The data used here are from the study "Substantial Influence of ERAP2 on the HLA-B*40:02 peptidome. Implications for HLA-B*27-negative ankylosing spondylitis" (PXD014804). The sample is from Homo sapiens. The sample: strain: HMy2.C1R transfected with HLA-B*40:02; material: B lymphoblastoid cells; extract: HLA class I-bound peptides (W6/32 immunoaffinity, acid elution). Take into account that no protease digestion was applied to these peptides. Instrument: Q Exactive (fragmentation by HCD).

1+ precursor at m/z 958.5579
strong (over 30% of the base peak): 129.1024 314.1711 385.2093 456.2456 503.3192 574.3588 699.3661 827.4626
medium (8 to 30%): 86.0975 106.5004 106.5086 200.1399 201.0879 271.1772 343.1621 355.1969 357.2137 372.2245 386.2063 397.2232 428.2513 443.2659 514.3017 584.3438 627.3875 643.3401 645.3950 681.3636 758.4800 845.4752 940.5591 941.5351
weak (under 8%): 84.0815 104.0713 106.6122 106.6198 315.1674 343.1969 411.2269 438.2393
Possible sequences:
  AEIAAKDKL, secure
PTMs: none | Mass error: +1.2 ppm | Matched intensity: 76% | Cleavages seen: 7 of 8 | Measured neutral mass: 957.551 Da | Residues whose order the peaks leave open: A1-E2
Identified fragments: 84.0815 immonium K-NH3, 86.0975 immonium L/I, 200.1399 AK internal, 201.0879 b2, 271.1772 AAK internal, 314.1711 b3, 315.1674 AKD internal, 357.2137 y3-H2O, 372.2245 KDK internal, 385.2093 b4, 386.2063 AAKD internal, 428.2513 a5, 438.2393 b5-H2O, 443.2659 AKDK internal, 456.2456 b5, 503.3192 y4, 574.3588 y5, 584.3438 b6, 627.3875 y6-H2O, 645.3950 y6, 681.3636 b7-H2O, 699.3661 b7, 758.4800 y7, 827.4626 b8, 940.5591 parent-H2O, 941.5351 parent-NH3